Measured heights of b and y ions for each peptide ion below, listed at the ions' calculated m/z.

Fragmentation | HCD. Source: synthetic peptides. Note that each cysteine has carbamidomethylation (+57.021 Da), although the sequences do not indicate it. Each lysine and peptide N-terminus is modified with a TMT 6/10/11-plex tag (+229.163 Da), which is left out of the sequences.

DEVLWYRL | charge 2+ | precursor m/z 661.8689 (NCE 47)
132.102 2 y1
288.203 7 y2
345.197 39 b1
451.266 5 y3
474.240 100 b2
573.308 93 b3
637.346 11 y4
686.392 57 b4
750.430 3 y5
849.498 3 y6
872.472 5 b5
978.541 6 y7

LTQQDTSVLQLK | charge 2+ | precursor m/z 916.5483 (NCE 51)
343.254 100 b1
376.276 35 y1
444.302 47 b2
489.360 14 y2
572.361 26 b3
617.418 4 y3
700.419 10 b4
730.502 2 y4
815.446 30 b5
916.494 6 b6
1003.526 5 b7

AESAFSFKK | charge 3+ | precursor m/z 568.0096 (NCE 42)
301.207 64 b1
376.276 100 y1
430.250 64 b2
440.805 10 y3++
484.321 22 y4++
517.282 53 b3
557.855 27 y5++
588.319 71 b4
593.373 21 y6++
636.889 35 y7++
663.877 16 b8++
701.411 25 y8++
733.534 18 y2
735.387 43 b5
822.419 30 b6
880.602 14 y3
967.634 24 y4
969.488 14 b7

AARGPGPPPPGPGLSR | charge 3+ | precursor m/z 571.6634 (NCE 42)
175.119 52 y1
262.151 9 y2
264.676 26 b3++
293.187 11 b4++
301.207 21 b1
341.714 4 b5++
370.224 100 b6++
372.244 20 b2
375.235 2 y3
390.722 18 y8++
418.751 75 b7++
432.257 4 y4
439.248 8 y9++
467.277 73 b8++
487.775 3 y10++
515.803 35 b9++
528.346 8 b3
529.309 19 y5
564.330 9 b10++
586.331 26 y6
592.841 49 b11++
641.367 4 b12++
669.878 18 b13++
683.383 81 y7
706.891 1 y15++
739.441 24 b6
769.936 3 b15++
780.436 76 y8
836.494 3 b7
877.489 55 y9
933.547 2 b8
974.542 17 y10
1031.563 10 y11
1128.616 11 y12
1184.674 4 b11
1185.637 13 y13

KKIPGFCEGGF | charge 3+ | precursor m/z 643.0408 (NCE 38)
166.086 100 y1
223.108 43 y2
280.129 2 y3
294.218 8 b1++
472.847 33 b2++
529.389 69 b3++
587.428 12 b1
606.426 42 b5++
679.960 35 b6++
759.975 26 b7++
824.497 15 b8++
853.007 16 b9++
870.345 7 y8
881.518 9 b10++
944.686 4 b2
1057.770 7 b3